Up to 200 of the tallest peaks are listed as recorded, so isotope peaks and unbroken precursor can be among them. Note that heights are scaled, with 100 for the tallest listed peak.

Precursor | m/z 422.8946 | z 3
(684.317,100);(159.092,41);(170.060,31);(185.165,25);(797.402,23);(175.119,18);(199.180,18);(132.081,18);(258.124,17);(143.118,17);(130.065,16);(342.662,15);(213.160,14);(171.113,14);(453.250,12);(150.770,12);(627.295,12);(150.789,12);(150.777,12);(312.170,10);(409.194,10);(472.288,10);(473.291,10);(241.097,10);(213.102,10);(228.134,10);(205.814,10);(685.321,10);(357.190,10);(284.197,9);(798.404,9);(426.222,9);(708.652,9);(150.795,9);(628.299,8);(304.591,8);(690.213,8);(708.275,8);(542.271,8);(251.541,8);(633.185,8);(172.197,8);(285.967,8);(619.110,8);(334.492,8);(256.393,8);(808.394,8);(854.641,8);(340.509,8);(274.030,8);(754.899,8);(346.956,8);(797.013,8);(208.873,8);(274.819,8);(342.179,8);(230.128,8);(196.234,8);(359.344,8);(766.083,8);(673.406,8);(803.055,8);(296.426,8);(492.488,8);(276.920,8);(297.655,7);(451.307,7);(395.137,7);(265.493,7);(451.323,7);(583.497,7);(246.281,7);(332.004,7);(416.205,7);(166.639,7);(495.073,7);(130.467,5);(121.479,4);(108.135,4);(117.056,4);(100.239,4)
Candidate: WAVLIGGGSNHR, probability 99%
Formula: C56H87N19O15
Protein: Nicotinate-nucleotide pyrophosphorylase [carboxylating] (CHLRE_02g141200v5, A8J0N3)
Location: 157-168
Residues the ladder does not order: W1-A2, G7-S9, N10-H11
Interpreted peaks: {"159.09": "imm. W", "175.12": "y_1", "228.13": "internal-IGG", "230.13": "a_2", "258.12": "b_2", "284.20": "internal-AVL", "342.66": "y_7(2+)", "357.19": "b_3", "409.19": "y_3-NH3", "426.22": "y_3", "627.30": "y_6", "628.30": "y_6 M+1", "684.32": "y_7", "685.32": "y_7 M+1", "797.40": "y_8", "798.40": "y_8 M+1"}

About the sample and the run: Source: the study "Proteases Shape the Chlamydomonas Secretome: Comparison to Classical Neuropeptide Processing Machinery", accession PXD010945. Derived from Chlamydomonas reinhardtii. Peptides were generated by digestion with trypsin. Spectrometer: Orbitrap Fusion.